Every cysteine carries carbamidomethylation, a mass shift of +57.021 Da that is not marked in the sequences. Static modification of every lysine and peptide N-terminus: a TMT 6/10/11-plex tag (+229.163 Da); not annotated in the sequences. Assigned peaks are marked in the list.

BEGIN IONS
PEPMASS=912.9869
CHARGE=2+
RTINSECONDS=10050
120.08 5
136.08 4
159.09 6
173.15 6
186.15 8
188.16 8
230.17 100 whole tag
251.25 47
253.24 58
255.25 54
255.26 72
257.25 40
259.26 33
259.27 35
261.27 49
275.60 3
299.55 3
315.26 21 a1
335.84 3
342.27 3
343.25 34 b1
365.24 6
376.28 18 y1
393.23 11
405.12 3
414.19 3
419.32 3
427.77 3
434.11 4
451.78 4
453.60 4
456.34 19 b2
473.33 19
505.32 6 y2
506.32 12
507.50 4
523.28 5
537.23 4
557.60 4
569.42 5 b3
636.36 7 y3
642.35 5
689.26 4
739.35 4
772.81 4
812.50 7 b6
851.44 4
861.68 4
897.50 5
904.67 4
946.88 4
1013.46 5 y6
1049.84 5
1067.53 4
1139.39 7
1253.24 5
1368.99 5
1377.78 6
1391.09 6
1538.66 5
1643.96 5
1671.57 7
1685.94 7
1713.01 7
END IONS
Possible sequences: {"LLLGADMMDMEK": "highly likely"}
Molecular formula: C73[13C]8H139N15[15N]2O23S3 | Cleavages seen: 7 of 11 | From protein: Anoctamin (MGAL_10B083711, A0A8B6EG45) | Taxon: Mytilus galloprovincialis | Measured neutral mass: 1823.959 Da

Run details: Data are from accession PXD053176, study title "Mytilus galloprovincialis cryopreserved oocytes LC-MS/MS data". The sample analysed here came from Mytilus galloprovincialis. Experimental condition: material: oocytes; multiplexed conditions: seawater control, DMSO 1.5 M, ethylene glycol 1.5 M, each cryoprotectant with flash freezing or monitored slow freezing; fraction: 6. Proteolysis: trypsin. Acquisition was done on LTQ Orbitrap Elite.